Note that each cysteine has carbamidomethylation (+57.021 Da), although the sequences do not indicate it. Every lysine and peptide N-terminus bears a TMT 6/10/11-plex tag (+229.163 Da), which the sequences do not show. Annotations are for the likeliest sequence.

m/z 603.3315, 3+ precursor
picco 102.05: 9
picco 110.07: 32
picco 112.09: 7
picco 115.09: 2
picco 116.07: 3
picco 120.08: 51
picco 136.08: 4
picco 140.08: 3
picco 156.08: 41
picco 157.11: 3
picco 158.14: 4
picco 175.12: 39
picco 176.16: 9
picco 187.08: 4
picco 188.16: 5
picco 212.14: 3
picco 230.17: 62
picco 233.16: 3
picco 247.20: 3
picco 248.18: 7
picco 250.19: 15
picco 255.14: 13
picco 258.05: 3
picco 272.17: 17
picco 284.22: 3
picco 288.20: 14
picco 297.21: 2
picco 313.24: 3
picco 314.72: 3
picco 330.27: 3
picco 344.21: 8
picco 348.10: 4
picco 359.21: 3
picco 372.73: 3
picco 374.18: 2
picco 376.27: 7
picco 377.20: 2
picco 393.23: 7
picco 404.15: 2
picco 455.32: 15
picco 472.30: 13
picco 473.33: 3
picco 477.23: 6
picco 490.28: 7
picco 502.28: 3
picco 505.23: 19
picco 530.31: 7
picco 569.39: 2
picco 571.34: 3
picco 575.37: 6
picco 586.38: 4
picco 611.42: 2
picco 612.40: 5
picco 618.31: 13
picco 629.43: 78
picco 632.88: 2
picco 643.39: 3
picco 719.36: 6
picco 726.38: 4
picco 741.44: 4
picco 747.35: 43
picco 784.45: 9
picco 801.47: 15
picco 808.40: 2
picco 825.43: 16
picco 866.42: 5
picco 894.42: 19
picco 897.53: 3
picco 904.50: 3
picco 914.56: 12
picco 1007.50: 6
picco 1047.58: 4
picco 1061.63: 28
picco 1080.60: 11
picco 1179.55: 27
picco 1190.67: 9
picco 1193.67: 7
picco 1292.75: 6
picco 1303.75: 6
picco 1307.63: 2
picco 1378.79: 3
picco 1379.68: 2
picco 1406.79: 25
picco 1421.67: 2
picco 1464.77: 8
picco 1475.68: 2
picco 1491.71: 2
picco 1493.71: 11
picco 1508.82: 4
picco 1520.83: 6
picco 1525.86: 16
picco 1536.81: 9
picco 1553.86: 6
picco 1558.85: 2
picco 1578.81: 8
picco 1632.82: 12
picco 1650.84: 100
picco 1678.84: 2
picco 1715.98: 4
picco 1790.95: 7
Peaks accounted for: y1 = 175.12; y2 = 272.17; y3 = 629.43; y4 2+ = 372.73; y5 = 801.47; y6 = 914.56; y7 = 1061.63; y8 = 1190.67; y9 = 1303.75; b2 = 505.23; b3 = 618.31; b4 = 747.35; b5 = 894.42; b6 = 1007.50; b8 = 1179.55; b9 = 1536.81; y1-H2O = 157.11; y2-NH3 = 255.14; y3-H2O = 611.42; y3-NH3 = 612.40; y5-NH3 = 784.45; y6-NH3 = 897.53; a2 = 477.23; a4 = 719.36; a5 = 866.42; a9 = 1508.82; internal GDK = 530.31; internal LGDK = 643.39; immonium E = 102.05; immonium R-NH3 = 112.09; immonium F = 120.08; whole tag = 230.17
Assignment: N(+0.98)CLEFLGDKPR
Certainty: 0.98
Chemical formula: C74[13C]8H132N18[15N]2O23S
Calculated monoisotopic mass: 1806.9704 Da
Matched intensity: 50%
Bond coverage: 9 of 10
Protein's organism: Nematostella vectensis
Measured neutral mass: 1806.973 Da

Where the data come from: The sample was sourced from Nematostella vectensis. Conditions of this sample: material: decellularized mesoglea (extracellular matrix). Protease: trypsin. Acquisition instrument: Q Exactive.